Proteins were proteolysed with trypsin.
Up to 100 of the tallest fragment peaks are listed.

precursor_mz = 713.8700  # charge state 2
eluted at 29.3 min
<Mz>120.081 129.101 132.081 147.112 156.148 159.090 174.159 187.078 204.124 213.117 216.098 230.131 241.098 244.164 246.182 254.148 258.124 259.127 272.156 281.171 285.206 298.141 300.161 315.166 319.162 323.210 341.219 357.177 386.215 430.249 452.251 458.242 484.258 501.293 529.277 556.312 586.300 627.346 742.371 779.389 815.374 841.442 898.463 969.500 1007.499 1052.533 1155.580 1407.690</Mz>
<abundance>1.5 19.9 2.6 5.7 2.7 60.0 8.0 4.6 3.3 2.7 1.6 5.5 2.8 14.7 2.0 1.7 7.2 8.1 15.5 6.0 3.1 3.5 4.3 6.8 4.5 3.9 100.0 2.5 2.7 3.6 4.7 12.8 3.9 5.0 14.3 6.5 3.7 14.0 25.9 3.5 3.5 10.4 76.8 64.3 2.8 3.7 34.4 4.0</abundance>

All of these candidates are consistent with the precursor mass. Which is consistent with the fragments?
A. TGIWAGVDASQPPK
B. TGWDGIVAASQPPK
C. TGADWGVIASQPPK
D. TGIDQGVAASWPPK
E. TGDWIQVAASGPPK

Chosen: A (TGIWAGVDASQPPK).

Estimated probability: 99%
Annotated peaks:
| m/z | ion |
|---|---|
| 147.112 | y1 |
| 244.164 | y2 |
| 341.219 | y3 |
| 556.312 | y5 |
| 627.346 | y6 |
| 742.371 | y7 |
| 841.442 | y8 |
| 898.463 | y9 |
| 969.500 | y10 |
| 1155.580 | y11 |
| 272.156 | b3 |
| 458.242 | b4 |
| 529.277 | b5 |
| 586.300 | b6 |
| 129.101 | y1-18 |
| 323.210 | y3-18 |
| 452.251 | y4-17 |
| 254.148 | b3-18 |
| 216.098 | int. SQ |
| 230.131 | int. WA-28 |
| 258.124 | int. WA |
| 159.090 | W immonium |